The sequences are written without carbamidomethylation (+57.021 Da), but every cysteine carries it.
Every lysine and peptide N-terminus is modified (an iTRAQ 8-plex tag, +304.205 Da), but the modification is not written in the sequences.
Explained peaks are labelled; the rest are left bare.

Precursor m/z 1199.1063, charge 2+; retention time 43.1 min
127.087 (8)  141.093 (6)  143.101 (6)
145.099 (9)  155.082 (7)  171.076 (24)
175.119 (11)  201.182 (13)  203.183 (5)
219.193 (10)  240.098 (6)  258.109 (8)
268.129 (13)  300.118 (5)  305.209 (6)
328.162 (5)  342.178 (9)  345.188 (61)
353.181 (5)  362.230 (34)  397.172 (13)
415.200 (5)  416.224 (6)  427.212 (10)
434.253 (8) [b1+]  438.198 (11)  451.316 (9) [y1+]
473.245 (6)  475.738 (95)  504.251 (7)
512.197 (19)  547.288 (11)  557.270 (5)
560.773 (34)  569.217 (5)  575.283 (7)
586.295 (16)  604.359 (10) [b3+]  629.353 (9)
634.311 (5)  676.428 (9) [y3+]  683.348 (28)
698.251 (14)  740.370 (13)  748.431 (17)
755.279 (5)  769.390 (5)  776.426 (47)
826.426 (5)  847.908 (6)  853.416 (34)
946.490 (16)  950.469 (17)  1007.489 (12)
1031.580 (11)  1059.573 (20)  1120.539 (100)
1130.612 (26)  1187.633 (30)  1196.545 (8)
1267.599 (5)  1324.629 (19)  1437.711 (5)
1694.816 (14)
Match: EGLFGQTEYMTCPQK [0.90]
Elemental formula: C91[13C]14H165N25[15N]2O32S2
Intensity explained: 4%
Bond coverage: 4 of 14
Protein: Shisa N-terminal domain-containing protein (C7M84_012334, A0A3R7PKF2)
Protein positions: 37-51
Observed mass: 2396.198 Da
Order taken from the database: G2-L3, F4-C12, P13-Q14

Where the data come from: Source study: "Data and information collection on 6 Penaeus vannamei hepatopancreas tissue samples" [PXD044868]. The sample analysed here came from Penaeus vannamei. Recorded for this sample: material: hepatopancreas; treatment: white spot syndrome virus infection; time: 12 h post infection. Cleavage enzyme: trypsin. Spectrometer: Q Exactive HF.